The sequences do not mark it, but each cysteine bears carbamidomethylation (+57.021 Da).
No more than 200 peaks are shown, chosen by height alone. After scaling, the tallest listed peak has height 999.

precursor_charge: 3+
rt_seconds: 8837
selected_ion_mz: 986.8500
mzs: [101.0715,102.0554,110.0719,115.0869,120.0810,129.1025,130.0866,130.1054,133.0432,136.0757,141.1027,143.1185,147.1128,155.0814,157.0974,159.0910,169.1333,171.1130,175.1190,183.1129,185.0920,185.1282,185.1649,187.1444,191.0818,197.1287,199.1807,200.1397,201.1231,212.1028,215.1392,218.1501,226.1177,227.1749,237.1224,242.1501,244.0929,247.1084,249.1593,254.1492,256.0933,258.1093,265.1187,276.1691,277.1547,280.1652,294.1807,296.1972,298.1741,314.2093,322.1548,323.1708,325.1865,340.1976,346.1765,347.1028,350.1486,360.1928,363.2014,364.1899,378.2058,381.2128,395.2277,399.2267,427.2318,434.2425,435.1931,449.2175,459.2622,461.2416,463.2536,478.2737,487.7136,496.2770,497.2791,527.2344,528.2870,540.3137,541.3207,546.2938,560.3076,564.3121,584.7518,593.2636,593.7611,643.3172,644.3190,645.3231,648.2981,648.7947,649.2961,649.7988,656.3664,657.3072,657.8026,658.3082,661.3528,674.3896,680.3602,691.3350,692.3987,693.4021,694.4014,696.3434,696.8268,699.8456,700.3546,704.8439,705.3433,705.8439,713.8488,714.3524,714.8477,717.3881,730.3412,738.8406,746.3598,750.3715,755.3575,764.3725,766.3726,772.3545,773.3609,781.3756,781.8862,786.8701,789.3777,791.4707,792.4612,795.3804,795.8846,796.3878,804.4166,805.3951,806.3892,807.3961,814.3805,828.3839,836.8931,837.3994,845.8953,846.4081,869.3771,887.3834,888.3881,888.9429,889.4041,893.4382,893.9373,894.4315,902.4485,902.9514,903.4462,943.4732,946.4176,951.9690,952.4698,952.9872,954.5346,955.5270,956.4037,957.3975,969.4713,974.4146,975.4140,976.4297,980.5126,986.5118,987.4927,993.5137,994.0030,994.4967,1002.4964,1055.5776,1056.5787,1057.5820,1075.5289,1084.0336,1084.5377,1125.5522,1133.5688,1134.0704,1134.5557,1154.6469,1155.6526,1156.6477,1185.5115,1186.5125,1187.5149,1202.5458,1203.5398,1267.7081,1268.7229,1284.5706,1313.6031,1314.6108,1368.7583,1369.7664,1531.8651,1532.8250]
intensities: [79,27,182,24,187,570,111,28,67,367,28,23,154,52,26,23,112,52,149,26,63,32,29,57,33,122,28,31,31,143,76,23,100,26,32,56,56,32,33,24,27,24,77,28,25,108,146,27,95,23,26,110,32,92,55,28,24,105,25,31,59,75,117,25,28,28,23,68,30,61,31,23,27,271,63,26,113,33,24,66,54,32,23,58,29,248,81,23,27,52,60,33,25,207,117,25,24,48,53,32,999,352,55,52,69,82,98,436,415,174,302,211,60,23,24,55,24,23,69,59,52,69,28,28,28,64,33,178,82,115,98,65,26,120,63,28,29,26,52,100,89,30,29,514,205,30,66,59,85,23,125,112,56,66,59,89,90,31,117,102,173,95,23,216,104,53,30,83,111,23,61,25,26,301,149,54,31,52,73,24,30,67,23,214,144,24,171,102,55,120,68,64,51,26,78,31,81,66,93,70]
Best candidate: KRNEDEDSPNKLYTLVTYVPVTTFK isolated at M+1 (0.90)
Mods: none; Formula: C133H209N33O43; Matched intensity: 75%; Protein match: Large ribosomal subunit protein eL31 (RPL31, P62899); Residues: 91-115; Observed mass: 2957.528 Da (M+1 peak); Order not fixed by the main ion series: K1-E4, P9-N10
Fragment matches:
imm E 102.06
imm F 120.08
y1-H2O 129.10
y1-NH3 130.09
y1-H2O 13C 130.11
imm Y 136.08
y1 147.11
internal SP-CO 157.10
internal VP-CO 169.13
internal VT-H2O 183.11
internal SP 185.09
internal TL-CO 187.14
internal VP 197.13
internal VT 201.12
internal PN 212.10
internal TL 215.14
internal YT-CO 237.12
internal NE 244.09
internal YT-H2O 247.11
internal YT 265.12
y2-H2O 276.17
y2-NH3 277.15
y2 294.18
internal VPV 296.20
y5++ 298.17
internal TLV 314.21
internal PNK 340.20
internal YVP 360.19
y3-NH3 378.21
y3 395.23
internal SPNK 427.23
b7-H2O++ 435.19
internal YVPV 459.26
internal TYVP 461.24
internal VTYV 463.25
y4-H2O 478.27
b8++ 487.71
y4 496.28
y4 13C 497.28
b9-H2O++ 527.23
b4 528.29
internal PVTTF 546.29
b10-NH3++ 584.75
b10++ 593.26
b10++ 13C 593.76
b5 643.32
b5 13C 644.32
b5 13C2 645.32
b11-H2O++ 648.30
b11-NH3++ 648.79
b11-NH3++ 13C 649.30
b11-NH3++ 13C2 649.80
b11++ 657.31
b11++ 13C 657.80
b11++ 13C2 658.31
y6-H2O 674.39
y6 692.40
y6 13C 693.40
y6 13C2 694.40
b12-H2O++ 704.84
b12-H2O++ 13C 705.34
b12-H2O++ 13C2 705.84
b12++ 713.85
b12++ 13C 714.35
b12++ 13C2 714.85
internal PNKLYT 717.39
b6 772.35
b6 13C 773.36
b13-NH3++ 786.87
y7 791.47
b13++ 795.38
b13++ 13C 795.88
b13++ 13C2 796.39
b14-H2O++ 836.89
b14-NH3++ 837.40
b14++ 845.90
b7-H2O 869.38
b7 887.38
b7 13C 888.39
b15-H2O++ 893.44
b15-NH3++ 893.94
b15-NH3++ 13C 894.43
b15++ 902.45
b15++ 13C 902.95
b15++ 13C2 903.45
b16-NH3++ 943.47
a8 946.42
b16++ 951.97
b16++ 13C 952.47
y8 954.53
b8-H2O 956.40
b8 974.41
b8 13C 975.41
precursor-H2O+++ 980.51
precursor+++ 986.51
b17-H2O++ 993.51
b17-NH3++ 994.00
b17-NH3++ 13C 994.50
b17++ 1002.50
y9 1055.58
y9 13C 1056.58
y9 13C2 1057.58
b18-NH3++ 1075.53
b18++ 1084.03
b18++ 13C 1084.54
b19++ 1133.57
b19++ 13C 1134.07
y10 1154.65
y10 13C 1155.65
y10 13C2 1156.65
b10 1185.51
b10 13C 1186.51
b10 13C2 1187.51
b11 1313.60
b11 13C 1314.61
y12 1368.76
y12 13C 1369.77

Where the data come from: The sample was taken from Homo sapiens. Sample conditions: material: peripheral blood mononuclear cells; treatment: untreated control; extract: nuclear proteins; method: Q Exactive LC-MS/MS. The proteins were cleaved with trypsin. Note that fragmentation was by HCD.